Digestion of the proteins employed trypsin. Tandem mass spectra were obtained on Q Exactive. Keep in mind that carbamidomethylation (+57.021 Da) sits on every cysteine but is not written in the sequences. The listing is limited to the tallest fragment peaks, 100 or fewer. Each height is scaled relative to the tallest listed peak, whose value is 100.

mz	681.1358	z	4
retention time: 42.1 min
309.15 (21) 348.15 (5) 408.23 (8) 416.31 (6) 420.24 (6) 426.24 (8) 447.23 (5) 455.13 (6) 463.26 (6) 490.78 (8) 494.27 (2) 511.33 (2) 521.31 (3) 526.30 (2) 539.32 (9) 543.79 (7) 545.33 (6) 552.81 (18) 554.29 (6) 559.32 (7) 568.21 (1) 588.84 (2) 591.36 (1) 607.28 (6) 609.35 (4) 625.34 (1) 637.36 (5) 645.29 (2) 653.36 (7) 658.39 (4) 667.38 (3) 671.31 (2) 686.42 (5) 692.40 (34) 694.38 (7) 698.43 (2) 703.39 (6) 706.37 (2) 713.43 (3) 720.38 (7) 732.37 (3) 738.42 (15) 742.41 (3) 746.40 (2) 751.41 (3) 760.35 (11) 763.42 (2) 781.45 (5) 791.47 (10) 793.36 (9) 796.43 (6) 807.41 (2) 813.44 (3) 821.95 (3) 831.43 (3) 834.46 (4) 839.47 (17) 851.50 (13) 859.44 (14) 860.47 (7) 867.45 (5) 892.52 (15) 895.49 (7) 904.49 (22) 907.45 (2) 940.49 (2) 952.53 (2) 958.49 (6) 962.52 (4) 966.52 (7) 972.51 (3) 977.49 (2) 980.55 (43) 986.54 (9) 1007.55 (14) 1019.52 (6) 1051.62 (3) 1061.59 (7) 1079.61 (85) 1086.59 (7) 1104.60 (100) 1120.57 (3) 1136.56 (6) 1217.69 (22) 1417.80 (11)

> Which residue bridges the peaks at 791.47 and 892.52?
Measured gap 101.05 versus residue mass 101.05: a match to threonine (T).

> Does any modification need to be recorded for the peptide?
No modifications to list.

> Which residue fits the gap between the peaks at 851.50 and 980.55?
The gap comes to 129.05. The residue that fits is glutamate (E), residue mass 129.04.

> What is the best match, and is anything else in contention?
LANKPVDIEVPQTVLPDTVFEAVVK (high)

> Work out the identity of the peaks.
545.33 y5, 692.40 y6, 791.47 y7, 892.52 y8, 1007.55 y9, 1104.60 y10, 552.81 y10++, 1217.69 y11, 609.35 y11++, 1417.80 y13, 821.95 y15++, 738.42 b7, 851.50 b8, 980.55 b9, 490.78 b9++, 1079.61 b10, 588.84 b11++, 703.39 b13++, 1086.59 y10-H2O, 543.79 y10-H2O++, 813.44 y15-NH3++, 1061.59 b10-H2O, 694.38 b13-H2O++, 1051.62 a10, 426.24 int(VPQT), 539.32 int(PQTVL), 554.29 int(PVDIE), 653.36 int(PVDIEV)